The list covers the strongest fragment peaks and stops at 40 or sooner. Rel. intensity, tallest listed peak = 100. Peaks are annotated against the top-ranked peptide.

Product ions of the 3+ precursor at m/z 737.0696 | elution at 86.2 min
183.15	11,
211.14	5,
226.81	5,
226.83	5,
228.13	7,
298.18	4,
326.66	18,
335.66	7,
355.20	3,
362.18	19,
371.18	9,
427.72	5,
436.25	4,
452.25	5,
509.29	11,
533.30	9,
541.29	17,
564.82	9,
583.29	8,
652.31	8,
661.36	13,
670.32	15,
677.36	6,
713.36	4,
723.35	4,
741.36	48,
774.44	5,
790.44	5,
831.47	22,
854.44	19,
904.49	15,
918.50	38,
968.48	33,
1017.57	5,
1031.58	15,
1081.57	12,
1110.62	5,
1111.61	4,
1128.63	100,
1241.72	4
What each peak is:
y5 533.30
y6 +Q 661.36
y7 +I 774.44
y8 +G 831.47
y9 +S 918.50
y10 +L 1031.58
y11 +P 1128.63
y11^2+ 564.82
y12 +L 1241.72
b1 +[TMTpro]-M[Oxidation] 452.25
b2 +M 583.29
b3 +S 670.32
b4 +A 741.36
b5 +L 854.44
b6 +N 968.48
b7 +L 1081.57
y11-H2O 1110.62
y11-NH3 1111.61
b3-H2O 652.31
b4-CH4SO 677.36
b4-H2O 723.35
b6-CH4SO 904.49
b7-CH4SO 1017.57
a4 713.36
internal-LP-CO 183.15
internal-LP 211.14
internal-LN 228.13
internal-PLS 298.18
internal-PLSG 355.20
Suggested sequence: [TMTpro]-M[Oxidation]MSALNLPLSGIQSTLGR
Probability correct: 0.55
Also possible: [TMTpro]-MM[Oxidation]SALNLPLSGIQSTLGR (prob. 0.45)
Measured neutral mass: 2208.187 Da

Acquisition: Peptides were produced with trypsin as the protease. Measurements were performed with Orbitrap Fusion Lumos as the instrument.